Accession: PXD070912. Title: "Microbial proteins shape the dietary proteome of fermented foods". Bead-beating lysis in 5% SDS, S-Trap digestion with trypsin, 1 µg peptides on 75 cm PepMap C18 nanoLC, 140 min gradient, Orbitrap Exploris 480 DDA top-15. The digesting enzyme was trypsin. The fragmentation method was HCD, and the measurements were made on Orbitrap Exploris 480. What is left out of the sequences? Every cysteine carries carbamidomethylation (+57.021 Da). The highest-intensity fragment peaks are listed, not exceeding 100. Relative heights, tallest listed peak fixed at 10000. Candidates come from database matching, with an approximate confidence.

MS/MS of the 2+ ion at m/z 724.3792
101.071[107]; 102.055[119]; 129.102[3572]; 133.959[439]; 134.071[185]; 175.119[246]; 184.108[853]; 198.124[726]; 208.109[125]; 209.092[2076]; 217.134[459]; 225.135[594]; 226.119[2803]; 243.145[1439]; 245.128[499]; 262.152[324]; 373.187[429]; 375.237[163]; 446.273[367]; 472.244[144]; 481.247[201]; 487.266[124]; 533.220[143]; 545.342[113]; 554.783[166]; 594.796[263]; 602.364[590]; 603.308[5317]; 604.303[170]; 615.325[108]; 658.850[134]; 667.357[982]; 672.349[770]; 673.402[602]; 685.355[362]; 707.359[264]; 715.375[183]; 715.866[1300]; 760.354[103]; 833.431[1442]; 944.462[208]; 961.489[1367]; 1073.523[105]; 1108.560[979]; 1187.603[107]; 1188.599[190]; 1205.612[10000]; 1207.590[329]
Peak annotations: 101.071 [Q immonium], 175.119 [y1], 217.134 [internal-PF-CO], 225.135 [b2-H2O], 226.119 [b2-NH3], 243.145 [b2], 245.128 [internal-PF], 262.152 [y2], 373.187 [internal-PFQ], 375.237 [y3], 446.273 [y4], 472.244 [y9-H2O²⁺], 481.247 [y9²⁺], 487.266 [b4], 533.220 [internal-PFQC], 545.342 [y5], 554.783 [y10²⁺], 594.796 [y11-NH3²⁺], 602.364 [y6], 603.308 [y11²⁺], 615.325 [b5], 658.850 [y12-NH3²⁺], 667.357 [y12²⁺], 673.402 [y7], 715.375 [parent-H2O²⁺], 715.866 [parent-NH3²⁺], 833.431 [y8], 944.462 [y9-NH3], 961.489 [y9], 1073.523 [b10], 1108.560 [y10], 1187.603 [y11-H2O], 1205.612 [y11]
Top candidate: NKPFQCAGVALSR
P(correct): 99%
Modified residues: only the fixed ones
Elemental formula: C62H102N20O18S
Mass error: +2.5 ppm
Share of listed intensity explained: 76%
Cleavages seen: 12 of 12
Cleavage: one end was not made by the enzyme